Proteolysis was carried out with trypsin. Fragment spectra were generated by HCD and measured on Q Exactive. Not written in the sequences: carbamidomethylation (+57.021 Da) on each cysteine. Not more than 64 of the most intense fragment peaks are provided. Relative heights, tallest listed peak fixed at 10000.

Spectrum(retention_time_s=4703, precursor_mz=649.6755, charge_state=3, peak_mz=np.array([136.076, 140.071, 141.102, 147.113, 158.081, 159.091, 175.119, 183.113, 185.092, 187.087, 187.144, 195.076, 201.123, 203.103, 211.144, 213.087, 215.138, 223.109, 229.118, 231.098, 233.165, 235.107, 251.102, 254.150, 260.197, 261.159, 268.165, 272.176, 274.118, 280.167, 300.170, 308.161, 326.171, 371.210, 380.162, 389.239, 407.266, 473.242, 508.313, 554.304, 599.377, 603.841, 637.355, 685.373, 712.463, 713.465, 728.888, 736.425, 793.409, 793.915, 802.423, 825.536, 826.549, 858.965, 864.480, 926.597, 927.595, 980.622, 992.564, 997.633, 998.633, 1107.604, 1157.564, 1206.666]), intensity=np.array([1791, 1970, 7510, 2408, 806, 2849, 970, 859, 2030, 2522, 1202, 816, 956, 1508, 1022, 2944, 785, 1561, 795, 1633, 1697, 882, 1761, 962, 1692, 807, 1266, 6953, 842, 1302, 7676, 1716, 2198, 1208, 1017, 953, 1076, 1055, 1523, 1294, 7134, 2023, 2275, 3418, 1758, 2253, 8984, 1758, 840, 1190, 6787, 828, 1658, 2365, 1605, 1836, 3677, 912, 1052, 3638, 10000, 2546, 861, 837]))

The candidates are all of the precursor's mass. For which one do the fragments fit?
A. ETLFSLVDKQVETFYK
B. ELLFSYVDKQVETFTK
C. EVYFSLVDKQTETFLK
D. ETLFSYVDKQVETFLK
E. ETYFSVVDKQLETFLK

Best fit: D
b and y ions that find a matching peak: 7 for A, 1 for B, 6 for C, 16 for D and 7 for E.

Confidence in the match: confident, 99%
Peak annotations:
147.113,y1
260.197,y2
407.266,y3
508.313,y4
637.355,y5
736.425,y6
864.480,y7
1107.604,y9
554.304,y9^2+
1206.666,y10
603.841,y10^2+
685.373,y11^2+
728.888,y12^2+
802.423,y13^2+
858.965,y14^2+
231.098,b2
793.915,y13-NH3^2+
213.087,b2-H2O
326.171,b3-H2O
473.242,b4-H2O
203.103,a2
136.076,immonium Y
Probable co-eluting peptide: LWATLIPLLEK (2+), giving b2 300.170, b3 371.210, y3 389.239, y5 599.377, y6 712.463, y8 926.597, y9 997.633